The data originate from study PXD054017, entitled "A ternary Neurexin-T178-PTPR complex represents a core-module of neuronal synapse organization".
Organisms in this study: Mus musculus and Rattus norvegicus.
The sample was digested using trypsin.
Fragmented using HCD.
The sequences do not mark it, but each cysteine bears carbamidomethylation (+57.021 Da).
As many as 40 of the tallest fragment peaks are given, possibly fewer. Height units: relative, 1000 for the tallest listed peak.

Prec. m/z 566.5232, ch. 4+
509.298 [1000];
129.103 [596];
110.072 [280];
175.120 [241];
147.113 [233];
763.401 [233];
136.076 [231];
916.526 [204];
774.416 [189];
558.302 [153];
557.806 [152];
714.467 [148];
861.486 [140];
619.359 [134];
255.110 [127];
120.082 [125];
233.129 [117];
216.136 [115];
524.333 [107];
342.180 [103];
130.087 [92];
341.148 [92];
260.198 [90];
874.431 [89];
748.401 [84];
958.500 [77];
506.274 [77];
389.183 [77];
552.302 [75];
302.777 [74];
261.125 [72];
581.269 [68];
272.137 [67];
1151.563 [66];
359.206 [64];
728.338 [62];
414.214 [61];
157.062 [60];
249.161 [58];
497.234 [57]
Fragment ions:
147.113  y1
260.198  y2
552.302  y4
763.401  y6
1151.563  y9
129.103  y1-H2O
130.087  y1-NH3
874.431  y7-NH3
341.148  b6-H2O^2
389.183  internal-PYQ
414.214  internal-LHY
110.072  Imm-H
136.076  Imm-Y
First choice: NSCSLHYIHPYQPNEYLK
Match confidence: very likely, 90%
Modifications: only the fixed ones
Molecular formula: C102H147N27O30S
Precursor error: +4.8 ppm
Intensity explained: 36%
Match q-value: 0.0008
Likely interfering peptide: DRIEIFPSR (2+), giving y1 175.120, b2 272.137, y3 359.206, y4 506.274, y5 619.359, y6 748.401, b6 774.416, y7 861.486, b8 958.500